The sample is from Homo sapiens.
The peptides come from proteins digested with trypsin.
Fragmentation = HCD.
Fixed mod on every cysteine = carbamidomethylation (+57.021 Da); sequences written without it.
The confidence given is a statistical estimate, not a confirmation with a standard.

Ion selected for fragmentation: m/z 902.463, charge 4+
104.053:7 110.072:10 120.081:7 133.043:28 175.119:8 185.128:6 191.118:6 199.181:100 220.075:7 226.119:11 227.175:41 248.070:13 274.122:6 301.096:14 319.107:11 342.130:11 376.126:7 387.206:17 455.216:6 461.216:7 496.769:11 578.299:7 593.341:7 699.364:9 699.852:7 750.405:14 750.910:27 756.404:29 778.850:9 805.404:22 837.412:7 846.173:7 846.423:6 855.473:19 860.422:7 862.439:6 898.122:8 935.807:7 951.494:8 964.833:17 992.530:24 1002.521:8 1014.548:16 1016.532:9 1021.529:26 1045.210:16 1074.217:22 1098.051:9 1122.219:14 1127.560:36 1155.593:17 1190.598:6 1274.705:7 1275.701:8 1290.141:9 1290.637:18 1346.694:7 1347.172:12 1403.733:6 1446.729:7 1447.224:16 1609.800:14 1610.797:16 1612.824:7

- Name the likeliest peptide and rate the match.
  - IICSAGLSLLAEERQENLPDEIYHVYSFALR: almost certain, 99%

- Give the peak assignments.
  y_1 175.12
y_5 593.34
y_6 756.40
y_7 855.47
y_8 992.53
y_8(2+) 496.77
y_9 1155.59
y_9(2+) 578.30
y_11(2+) 699.36
y_13 1609.80
y_13(2+) 805.40
y_21(2+) 1290.14
y_21(3+) 860.42
y_22(3+) 898.12
y_23(3+) 935.81
y_24(2+) 1446.73
y_25(3+) 1002.52
y_26(3+) 1021.53
y_27(3+) 1045.21
y_28(3+) 1074.22
y_29(3+) 1127.56
b_2 227.18
b_3 387.21
a_2 199.18
int(LA) 185.13
int(CS-CO) 220.08
int(CS) 248.07
int(IC) 274.12
int(CSA-H2O) 301.10
int(CSA) 319.11
int(PDE) 342.13
int(CSAG) 376.13
int(LPDE) 455.22
Imm-H 110.07
Imm-F 120.08
Imm-C(cam) 133.04
y_21(2+) 13C 1290.64
y_24(2+) 13C 1447.22
y_13 13C 1610.80

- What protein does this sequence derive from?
  N-terminal Xaa-Pro-Lys N-methyltransferase 1 (NTMT1, Q9BV86), residues 193 to 223.